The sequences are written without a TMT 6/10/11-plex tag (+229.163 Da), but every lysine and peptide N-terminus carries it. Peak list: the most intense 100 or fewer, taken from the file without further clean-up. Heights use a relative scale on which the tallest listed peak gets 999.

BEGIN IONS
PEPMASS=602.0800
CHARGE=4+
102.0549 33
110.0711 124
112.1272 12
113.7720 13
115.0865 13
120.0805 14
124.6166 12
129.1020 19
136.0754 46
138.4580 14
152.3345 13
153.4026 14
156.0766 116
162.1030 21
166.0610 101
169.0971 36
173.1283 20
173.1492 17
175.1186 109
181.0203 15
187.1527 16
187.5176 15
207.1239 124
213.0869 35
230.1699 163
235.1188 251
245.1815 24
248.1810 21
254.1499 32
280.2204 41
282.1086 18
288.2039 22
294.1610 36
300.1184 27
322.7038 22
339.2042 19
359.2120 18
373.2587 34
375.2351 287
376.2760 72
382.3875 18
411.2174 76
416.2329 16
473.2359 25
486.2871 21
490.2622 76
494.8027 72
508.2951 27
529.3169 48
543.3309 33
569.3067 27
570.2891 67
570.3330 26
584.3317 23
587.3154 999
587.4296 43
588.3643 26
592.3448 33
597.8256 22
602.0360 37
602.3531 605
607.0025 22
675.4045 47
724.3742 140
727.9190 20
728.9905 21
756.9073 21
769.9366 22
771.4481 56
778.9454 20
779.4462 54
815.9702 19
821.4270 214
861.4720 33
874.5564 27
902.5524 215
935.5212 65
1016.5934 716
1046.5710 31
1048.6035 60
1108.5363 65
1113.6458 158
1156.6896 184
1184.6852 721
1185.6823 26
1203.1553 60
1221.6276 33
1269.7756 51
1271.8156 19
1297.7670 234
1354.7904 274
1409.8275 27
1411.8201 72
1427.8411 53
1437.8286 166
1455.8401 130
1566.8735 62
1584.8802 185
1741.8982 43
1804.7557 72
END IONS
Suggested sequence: KWENPALGTEPHPDSLR
Match probability: 99%
Competing matches: none
PTMs: only the fixed ones; Chemical formula: C102[13C]8H171N27[15N]2O31; Theoretical neutral mass: 2404.2905 Da; Precursor error: +0.2 ppm; Cleavages seen: 15 of 16; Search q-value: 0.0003; Protein's organism: Canis lupus; Observed mass: 2404.291 Da; Stretches of unproven order: W2-E3
Labelled peaks:
ion	m/z
imm. E	102.0549
imm. H	110.0711
int PA	169.0971
y1	175.1186
int PH-CO	207.1239
int PD	213.0869
whole tag	230.1699
int PH	235.1188
int PDS-H2O	282.1086
y2	288.2039
y5++	294.1610
int PDS	300.1184
int PALG	339.2042
y3	375.2351
y7++	411.2174
y4-NH3	473.2359
y4	490.2622
y5-H2O	569.3067
y5-NH3	570.2891
b6-NH3++	584.3317
y5	587.3154
b1	587.4296
precursor-NH3++++	597.8256
b12+++	607.0025
y6	724.3742
y7	821.4270
a3	874.5564
b3	902.5524
b4	1016.5934
y10	1108.5363
b5	1113.6458
a6	1156.6896
b6	1184.6852
b6 isotope	1185.6823
precursor++	1203.1553
y11	1221.6276
a7	1269.7756
b7	1297.7670
b8	1354.7904
a9	1427.8411
b9-H2O	1437.8286
b9	1455.8401
b10-H2O	1566.8735
b10	1584.8802

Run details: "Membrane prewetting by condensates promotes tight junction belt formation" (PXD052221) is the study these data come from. The specimen is from Canis lupus familiaris. APEX2 biotin-phenol labelling, SP3 digestion with trypsin, TMT10plex labelling, high-pH fractionation into 6 fractions, nanoLC on Orbitrap Fusion Lumos, data-dependent acquisition. Sample conditions: strain: MDCK-II. Enzyme used for proteolysis: trypsin. The instrument was Orbitrap Fusion Lumos.